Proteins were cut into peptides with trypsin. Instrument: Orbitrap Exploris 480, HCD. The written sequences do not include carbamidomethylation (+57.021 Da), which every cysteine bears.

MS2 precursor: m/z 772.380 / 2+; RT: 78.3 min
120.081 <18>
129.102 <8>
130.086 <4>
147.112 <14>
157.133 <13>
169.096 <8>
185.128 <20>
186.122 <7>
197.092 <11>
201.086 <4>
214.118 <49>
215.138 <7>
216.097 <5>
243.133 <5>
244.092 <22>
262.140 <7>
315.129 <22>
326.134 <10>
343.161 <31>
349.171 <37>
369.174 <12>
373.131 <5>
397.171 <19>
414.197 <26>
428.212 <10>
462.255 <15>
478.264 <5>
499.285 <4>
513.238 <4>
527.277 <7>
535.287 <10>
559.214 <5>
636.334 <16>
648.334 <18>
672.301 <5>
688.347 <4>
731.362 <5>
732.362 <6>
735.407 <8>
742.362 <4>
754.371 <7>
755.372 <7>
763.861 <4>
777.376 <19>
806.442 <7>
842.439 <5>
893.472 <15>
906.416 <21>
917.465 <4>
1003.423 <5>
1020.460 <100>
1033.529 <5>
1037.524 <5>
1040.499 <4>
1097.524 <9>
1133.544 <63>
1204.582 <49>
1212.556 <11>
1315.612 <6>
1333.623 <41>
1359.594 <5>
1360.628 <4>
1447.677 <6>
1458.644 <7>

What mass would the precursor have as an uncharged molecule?
(m/z − 1.00728) × 2 = 1542.745 Da.

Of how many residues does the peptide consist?
15 amino acid residues.

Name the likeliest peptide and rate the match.
1. IAFDGM(+15.99)SAVTGPYAK | 0.99

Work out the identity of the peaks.
b2 = 185.128, imm F = 120.081, y6 = 636.334, y9 = 893.472, y1 = 147.112, a2 = 157.133, y12 = 1212.556, y5 = 535.287, y11 = 1097.524, y1-H2O = 129.102, y7 = 735.407, y8 = 806.442, y11-CH4SO = 1033.529, y4 = 478.264, precursor-NH3++ = 763.861, y1-NH3 = 130.086, y10 = 1040.499

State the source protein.
phosphoglucomutase (alpha-D-glucose-1,6-bisphosphate-dependent) (pgm, Q1MBS6, Rhizobium johnstonii), residues 208 to 222; it is shared, with other genes numbering 15.